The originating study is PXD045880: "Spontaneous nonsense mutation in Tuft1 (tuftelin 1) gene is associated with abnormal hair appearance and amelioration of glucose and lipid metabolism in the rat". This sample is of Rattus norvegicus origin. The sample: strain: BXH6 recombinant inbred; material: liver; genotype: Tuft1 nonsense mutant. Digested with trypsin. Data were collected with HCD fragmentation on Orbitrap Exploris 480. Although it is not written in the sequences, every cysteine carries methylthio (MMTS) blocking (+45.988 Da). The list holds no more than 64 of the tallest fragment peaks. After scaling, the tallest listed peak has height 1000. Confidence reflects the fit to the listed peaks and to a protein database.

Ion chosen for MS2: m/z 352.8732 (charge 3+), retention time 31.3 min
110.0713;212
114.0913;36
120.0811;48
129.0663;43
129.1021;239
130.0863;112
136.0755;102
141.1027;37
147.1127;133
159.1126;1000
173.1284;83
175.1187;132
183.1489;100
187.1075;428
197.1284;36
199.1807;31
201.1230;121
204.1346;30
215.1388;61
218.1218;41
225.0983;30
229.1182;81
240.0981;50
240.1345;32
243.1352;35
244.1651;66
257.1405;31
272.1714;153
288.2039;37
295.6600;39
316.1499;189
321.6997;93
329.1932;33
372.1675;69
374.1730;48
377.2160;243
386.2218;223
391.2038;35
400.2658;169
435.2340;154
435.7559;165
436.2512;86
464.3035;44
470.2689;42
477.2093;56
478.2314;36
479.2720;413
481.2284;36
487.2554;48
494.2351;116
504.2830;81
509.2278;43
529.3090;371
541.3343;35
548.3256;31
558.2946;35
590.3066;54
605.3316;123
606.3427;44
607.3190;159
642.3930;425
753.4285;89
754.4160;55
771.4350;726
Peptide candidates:
* VSVEIEKPR - very strong
Formula: C46H81N13O15 | Matched intensity: 64% | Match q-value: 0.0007 | Observed mass: 1055.598 Da | Order taken from the database: none
Fragment assignments: 175.1187: y1 | 272.1714: y2 | 400.2658: y3 | 529.3090: y4 | 642.3930: y5 | 321.6997: y5^2 | 771.4350: y6 | 386.2218: y6^2 | 435.7559: y7^2 | 479.2720: y8^2 | 187.1075: b2 | 753.4285: y6-H2O | 754.4160: y6-NH3 | 377.2160: y6-H2O^2 | 470.2689: y8-H2O^2 | 159.1126: a2 | 201.1230: int VE-CO | 215.1388: int EI-CO | 229.1182: int VE | 243.1352: int EI | 316.1499: int SVE